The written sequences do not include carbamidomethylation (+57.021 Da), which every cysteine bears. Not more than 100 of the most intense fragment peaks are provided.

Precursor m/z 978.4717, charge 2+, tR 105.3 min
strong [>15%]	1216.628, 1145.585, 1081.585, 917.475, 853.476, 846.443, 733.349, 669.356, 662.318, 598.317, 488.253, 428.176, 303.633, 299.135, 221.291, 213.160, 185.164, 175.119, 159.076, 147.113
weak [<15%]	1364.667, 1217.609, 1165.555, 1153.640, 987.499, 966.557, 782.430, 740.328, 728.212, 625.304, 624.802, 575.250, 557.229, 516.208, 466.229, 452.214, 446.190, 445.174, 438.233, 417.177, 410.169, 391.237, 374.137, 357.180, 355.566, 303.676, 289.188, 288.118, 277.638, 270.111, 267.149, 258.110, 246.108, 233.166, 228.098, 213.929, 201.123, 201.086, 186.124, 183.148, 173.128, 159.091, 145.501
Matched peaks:
147.113  y1
289.188  y3
662.318  y6
733.349  y7
846.443  y8
917.475  y9
1145.585  y11
1216.628  y12
159.076  b2
246.108  b3
446.190  b5
740.328  b7
201.123  y2-NH3
598.317  y6-CH4SO
669.356  y7-CH4SO
853.476  y9-CH4SO
966.557  y10-CH4SO
1081.585  y11-CH4SO
228.098  b3-H2O
299.135  b4-H2O
428.176  b5-H2O
575.250  b6-H2O
288.118  internal-SAE
374.137  internal-PM[Oxidation]E
445.174  internal-APM[Oxidation]E
516.208  internal-PM[Oxidation]EAA
Sequence: SASAEFFADIALAPM[Oxidation]EAAK
Confidence: secure, 99%
Mods: oxidation on M15
Formula: C87H134N20O29S
Intensity explained: 54%
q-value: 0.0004
Species: Homo sapiens
Observed mass: 1954.929 Da
Cleavage: one end was not made by the enzyme

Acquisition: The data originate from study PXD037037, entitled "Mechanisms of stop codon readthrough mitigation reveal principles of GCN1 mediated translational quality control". Species listed for the study: Caenorhabditis elegans and Homo sapiens. The digestion used trypsin. Fragmentation: HCD; instrument: Q Exactive HF.